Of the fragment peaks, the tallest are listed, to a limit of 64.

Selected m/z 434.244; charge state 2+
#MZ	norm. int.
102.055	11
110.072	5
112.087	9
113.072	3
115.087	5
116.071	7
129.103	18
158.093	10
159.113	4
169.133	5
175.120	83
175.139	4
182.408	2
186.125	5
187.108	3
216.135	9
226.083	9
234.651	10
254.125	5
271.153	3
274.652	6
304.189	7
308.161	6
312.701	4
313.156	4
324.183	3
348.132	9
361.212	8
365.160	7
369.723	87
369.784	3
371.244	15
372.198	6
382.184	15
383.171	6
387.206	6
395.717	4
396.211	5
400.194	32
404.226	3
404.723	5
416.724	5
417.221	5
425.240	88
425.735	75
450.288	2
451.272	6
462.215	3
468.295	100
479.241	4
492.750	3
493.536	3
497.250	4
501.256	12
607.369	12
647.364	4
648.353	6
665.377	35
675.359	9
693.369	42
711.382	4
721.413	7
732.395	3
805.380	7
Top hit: ENRPPVR [0.95]
Modifications: none
Bond coverage: 5 of 6
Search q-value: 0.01
Protein match: Indolepyruvate oxidoreductase subunit IorA (SAMN02745219_02830, A0A1M6KAT7)
Location: 534-540
Measured neutral mass: 866.473 Da
Stretches of unproven order: P5-V6
Ions assigned: 175.120 is y1, 371.244 is y3, 468.295 is y4, 234.651 is y4++, 312.701 is y5++, 369.723 is y6++, 400.194 is b3, 497.250 is b4, 693.369 is b6, 158.093 is y1-NH3, 451.272 is y4-NH3, 607.369 is y5-NH3, 304.189 is y5-NH3++, 721.413 is y6-NH3, 361.212 is y6-NH3++, 226.083 is b2-H2O, 382.184 is b3-H2O, 383.171 is b3-NH3, 479.241 is b4-H2O, 675.359 is b6-H2O, 102.055 is a1, 372.198 is a3, 665.377 is a6, 425.240 is precursor-H2O++, 425.735 is precursor-NH3++, 271.153 is int NR, 112.087 is immonium R-NH3

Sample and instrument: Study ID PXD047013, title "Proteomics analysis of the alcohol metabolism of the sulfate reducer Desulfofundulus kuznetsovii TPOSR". The sample analysed here came from Desulfofundulus sp. TPOSR. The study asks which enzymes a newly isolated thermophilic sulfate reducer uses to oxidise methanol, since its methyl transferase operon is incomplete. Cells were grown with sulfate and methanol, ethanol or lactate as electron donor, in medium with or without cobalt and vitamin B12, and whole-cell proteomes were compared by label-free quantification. Sample conditions: strain: TPOSR (DSM 110707); genome: GCF_011393055.1; material: cells; treatment: lactate (20 mM) as electron donor; time: mid-exponential phase. Protein digestion was performed with trypsin. These are HCD spectra acquired on Orbitrap Exploris 480.